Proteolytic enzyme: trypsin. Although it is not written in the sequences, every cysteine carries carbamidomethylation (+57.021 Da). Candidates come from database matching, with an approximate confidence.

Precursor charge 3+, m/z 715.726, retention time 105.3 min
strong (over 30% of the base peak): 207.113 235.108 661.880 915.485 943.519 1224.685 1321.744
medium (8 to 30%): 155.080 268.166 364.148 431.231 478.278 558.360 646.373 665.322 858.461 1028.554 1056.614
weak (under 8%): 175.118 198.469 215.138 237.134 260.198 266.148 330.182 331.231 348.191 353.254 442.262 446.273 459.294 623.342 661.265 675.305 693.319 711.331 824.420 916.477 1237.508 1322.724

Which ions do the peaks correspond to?
y2 +LK at 260.198, y3 +A at 331.231, y4 +Q at 459.294, y5 +V at 558.360, y9 at 943.519, y10 +L at 1056.614, y12 +PA at 1224.685, y13 +P at 1321.744, b2 +SF at 235.108, b3 +I at 348.191, b6 +TFD at 711.331, b7 +L at 824.420, y4-NH3 at 442.262, b3-H2O at 330.182, b4-H2O at 431.231, b6-H2O at 693.319, a2 at 207.113, internal-IT at 215.138, internal-PPA at 266.148, internal-TFD at 364.148

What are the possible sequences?
SFITFDLPPALGNDVVQALK (0.99)